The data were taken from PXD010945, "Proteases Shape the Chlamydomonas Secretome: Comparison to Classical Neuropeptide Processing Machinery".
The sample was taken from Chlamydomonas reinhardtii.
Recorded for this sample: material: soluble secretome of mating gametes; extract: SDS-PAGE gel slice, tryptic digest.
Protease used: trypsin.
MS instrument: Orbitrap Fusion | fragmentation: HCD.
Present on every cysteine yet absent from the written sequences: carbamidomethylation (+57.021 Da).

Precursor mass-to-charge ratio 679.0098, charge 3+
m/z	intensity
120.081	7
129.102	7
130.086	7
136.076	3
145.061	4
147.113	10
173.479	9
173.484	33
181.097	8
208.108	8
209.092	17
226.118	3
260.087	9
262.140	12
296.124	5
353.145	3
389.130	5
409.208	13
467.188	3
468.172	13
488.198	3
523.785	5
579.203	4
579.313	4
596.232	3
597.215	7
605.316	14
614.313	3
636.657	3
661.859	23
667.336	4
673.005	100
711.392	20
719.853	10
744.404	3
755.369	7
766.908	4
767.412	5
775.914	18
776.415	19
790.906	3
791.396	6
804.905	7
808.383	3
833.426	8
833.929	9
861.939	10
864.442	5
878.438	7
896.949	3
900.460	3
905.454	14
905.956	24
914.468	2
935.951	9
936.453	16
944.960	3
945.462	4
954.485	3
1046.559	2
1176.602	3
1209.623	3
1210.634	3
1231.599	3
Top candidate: QPSGDEVLYVRPDAVFDK (99%)
Modified residues: none
Formula: C91H139N23O30
Monoisotopic mass: 2034.0058 Da
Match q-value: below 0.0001
Measured neutral mass: 2034.008 Da
Order not shown by the fragments: Q1-P2, V10-R11, P12-D13, A14-V15
Explained peaks:
mz,ion
147.113,y1
262.140,y2
409.208,y3
579.313,y5
791.396,y7
1046.559,y9
523.785,y9(2+)
1209.623,y10
605.316,y10(2+)
661.859,y11(2+)
711.392,y12(2+)
775.914,y13(2+)
833.426,y14(2+)
861.939,y15(2+)
905.454,y16(2+)
226.118,b2
944.960,b17(2+)
129.102,y1-H2O
130.086,y1-NH3
766.908,y13-H2O(2+)
896.949,y16-NH3(2+)
945.462,y17-NH3(2+)
208.108,b2-H2O
209.092,b2-NH3
296.124,b3-NH3
353.145,b4-NH3
467.188,b5-H2O
468.172,b5-NH3
596.232,b6-H2O
597.215,b6-NH3
808.383,b8-H2O
719.853,b13-H2O(2+)
755.369,b14-H2O(2+)
804.905,b15-H2O(2+)
878.438,b16-H2O(2+)
935.951,b17-H2O(2+)
673.005,parent-H2O(3+)
145.061,int(SG)
260.087,int(SGD)
389.130,int(SGDE)
120.081,Imm-F
136.076,Imm-Y
767.412,y13-H2O(2+)+i
776.415,y13(2+)+i
833.929,y14(2+)+i
905.956,y16(2+)+i
936.453,b17-H2O(2+)+i
1210.634,y10+i